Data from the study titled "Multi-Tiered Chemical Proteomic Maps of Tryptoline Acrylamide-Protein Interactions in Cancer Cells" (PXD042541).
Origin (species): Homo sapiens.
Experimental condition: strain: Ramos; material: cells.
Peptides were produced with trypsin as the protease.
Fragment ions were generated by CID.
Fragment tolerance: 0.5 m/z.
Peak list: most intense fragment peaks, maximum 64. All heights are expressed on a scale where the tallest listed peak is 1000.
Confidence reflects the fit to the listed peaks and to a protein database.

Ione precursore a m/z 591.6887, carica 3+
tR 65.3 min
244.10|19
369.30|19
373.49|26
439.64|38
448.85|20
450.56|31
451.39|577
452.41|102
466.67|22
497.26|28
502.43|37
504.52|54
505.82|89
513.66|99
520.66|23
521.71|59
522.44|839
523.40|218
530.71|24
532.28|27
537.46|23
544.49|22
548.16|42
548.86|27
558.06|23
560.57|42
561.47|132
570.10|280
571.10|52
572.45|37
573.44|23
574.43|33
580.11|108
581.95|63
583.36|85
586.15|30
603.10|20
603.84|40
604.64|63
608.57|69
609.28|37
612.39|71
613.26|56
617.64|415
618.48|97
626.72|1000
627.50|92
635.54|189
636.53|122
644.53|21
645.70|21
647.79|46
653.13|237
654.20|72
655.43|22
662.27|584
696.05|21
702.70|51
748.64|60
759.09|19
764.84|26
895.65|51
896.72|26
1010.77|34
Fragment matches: y_1 = 451.39, y_2 = 522.44, y_3 = 635.54, y_6 2+ = 513.66, b_4 = 748.64, b_5 = 895.65, b_6 = 1010.77, b_6 2+ = 505.82, b_8 2+ = 626.72, b_9 2+ = 662.27, b_2-H2O = 502.43, b_9-H2O 2+ = 653.13, y_7 2+ or b_7 2+ = 570.10, b_8-H2O 2+ or y_3-H2O = 617.64, y_1 13C = 452.41, y_2 13C = 523.40, b_5 13C = 896.72
Leading candidate: SK(tmtpro)DIFDQLAK(tmtpro)
Probability: 99%
Chemical formula: C68[13C]14H135N15[15N]4O23 | Theoretical neutral mass: 1772.0329 Da | Share of listed intensity explained: 70% | Cleavages seen: 6 of 9 | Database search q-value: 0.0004 | Protein match: DNA replication licensing factor MCM3 (MCM3, P25205) | Position in protein: 292-301 | Precursor neutral mass: 1772.044 Da | Residues the ladder does not order: S1-I4